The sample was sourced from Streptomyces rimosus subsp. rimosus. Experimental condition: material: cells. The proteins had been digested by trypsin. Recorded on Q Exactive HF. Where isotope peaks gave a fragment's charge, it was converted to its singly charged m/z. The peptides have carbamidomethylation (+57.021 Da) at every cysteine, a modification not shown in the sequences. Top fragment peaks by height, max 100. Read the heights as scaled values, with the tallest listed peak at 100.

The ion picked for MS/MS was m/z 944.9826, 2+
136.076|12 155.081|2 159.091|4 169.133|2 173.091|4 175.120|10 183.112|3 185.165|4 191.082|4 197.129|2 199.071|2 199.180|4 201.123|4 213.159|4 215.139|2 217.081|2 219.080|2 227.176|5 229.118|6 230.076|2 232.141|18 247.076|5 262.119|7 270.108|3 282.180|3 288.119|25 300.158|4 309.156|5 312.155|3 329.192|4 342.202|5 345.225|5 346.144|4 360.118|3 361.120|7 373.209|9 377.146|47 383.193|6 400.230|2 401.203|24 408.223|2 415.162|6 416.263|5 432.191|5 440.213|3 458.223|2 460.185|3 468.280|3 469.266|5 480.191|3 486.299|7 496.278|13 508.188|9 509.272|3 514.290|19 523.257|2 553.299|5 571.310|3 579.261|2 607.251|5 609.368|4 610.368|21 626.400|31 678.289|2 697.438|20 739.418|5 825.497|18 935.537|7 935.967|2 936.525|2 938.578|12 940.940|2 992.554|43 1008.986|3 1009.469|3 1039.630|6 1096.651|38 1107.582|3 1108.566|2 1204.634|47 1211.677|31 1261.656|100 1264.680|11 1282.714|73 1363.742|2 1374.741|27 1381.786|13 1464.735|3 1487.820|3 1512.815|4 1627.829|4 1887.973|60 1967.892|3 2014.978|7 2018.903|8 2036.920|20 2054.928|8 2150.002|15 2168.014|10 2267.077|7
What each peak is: y1 +R 175.120; y2 +G 232.141; y3 +I 345.225; y4 +A 416.263; y6 +PL 626.400; y7 +A 697.438; y8 +Q 825.497; y9 +L 938.578; y10 +T 1039.630; y11 +G 1096.651; y12 +D 1211.677; y13 +A 1282.714; y14 +V 1381.786; y15 +M 1512.815; b2 +FN 262.119; b3 +D 377.146; b4 +M 508.188; b5 +V 607.251; b6 +A 678.289; y6-NH3 609.368; b3-NH3 360.118; a4 480.191; a5 579.261; int. APL 282.180; int. DMV 346.144; int. NDM 361.120; int. NDMV 460.185
Peptide matches:
* FNDMVADGTLQAPLAIGR: 99%
Modifications: none
Formula: C82H133N23O26S
Theoretical neutral mass: 1887.9513 Da
Precursor error: -0.3 ppm
Intensity explained: 36%
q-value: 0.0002
Source protein: Urocanate hydratase (hutU, A0ABY3Z790)
Residues: 419-436
Organism: Streptomyces rimosus
Order not shown by the fragments: F1-N2, P13-L14